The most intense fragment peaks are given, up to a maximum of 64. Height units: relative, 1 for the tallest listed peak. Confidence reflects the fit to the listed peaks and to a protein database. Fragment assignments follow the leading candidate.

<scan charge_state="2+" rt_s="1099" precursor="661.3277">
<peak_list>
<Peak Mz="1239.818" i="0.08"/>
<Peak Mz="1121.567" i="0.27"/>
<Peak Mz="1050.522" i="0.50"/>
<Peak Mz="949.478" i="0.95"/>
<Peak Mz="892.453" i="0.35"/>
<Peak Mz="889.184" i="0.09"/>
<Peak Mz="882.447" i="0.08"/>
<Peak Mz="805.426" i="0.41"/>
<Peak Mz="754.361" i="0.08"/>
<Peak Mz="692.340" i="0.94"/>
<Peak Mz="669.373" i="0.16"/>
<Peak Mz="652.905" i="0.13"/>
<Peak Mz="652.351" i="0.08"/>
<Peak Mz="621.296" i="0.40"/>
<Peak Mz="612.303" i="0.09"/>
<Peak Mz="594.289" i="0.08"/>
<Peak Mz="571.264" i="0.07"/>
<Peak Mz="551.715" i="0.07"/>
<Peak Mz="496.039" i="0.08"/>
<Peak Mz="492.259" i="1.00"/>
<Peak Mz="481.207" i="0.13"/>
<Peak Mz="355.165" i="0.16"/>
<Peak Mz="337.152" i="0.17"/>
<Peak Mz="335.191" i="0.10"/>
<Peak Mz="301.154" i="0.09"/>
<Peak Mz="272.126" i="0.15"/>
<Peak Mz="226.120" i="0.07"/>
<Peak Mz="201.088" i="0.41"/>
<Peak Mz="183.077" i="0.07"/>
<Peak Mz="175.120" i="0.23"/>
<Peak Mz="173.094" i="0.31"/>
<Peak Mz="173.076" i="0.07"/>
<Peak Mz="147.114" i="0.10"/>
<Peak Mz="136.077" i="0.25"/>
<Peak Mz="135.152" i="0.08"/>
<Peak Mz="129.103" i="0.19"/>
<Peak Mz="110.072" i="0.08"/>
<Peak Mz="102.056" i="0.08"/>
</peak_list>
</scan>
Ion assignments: 102.056 -> a1 | 136.077 -> imm. Y | 173.094 -> a2 | 175.120 -> y1 | 183.077 -> b2-H2O | 201.088 -> b2 | 272.126 -> b3 | 301.154 -> internal AATG | 355.165 -> b4-H2O | 492.259 -> y4 | 612.303 -> b7-H2O | 621.296 -> y5 | 692.340 -> y6 | 805.426 -> y7 | 892.453 -> y8 | 949.478 -> y9 | 1050.522 -> y10 | 1121.567 -> y11
Peptide candidates: {"EAATGSLAEPYGR": "near certain, 99%"}
Modified residues: none
Theoretical neutral mass: 1320.6310 Da
Mass error: +7.4 ppm

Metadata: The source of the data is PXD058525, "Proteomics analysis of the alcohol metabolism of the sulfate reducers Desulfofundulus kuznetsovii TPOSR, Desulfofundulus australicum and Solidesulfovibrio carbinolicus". The sample: material: cells; genotype: wild type; treatment: electron donor: methanol; dose: 20 mM; medium: sulfate basal medium with cobalt and vitamin B12; time: mid-exponential phase. Proteins were subjected to digestion with trypsin. MS instrument: Orbitrap Exploris 480 | fragmentation: HCD.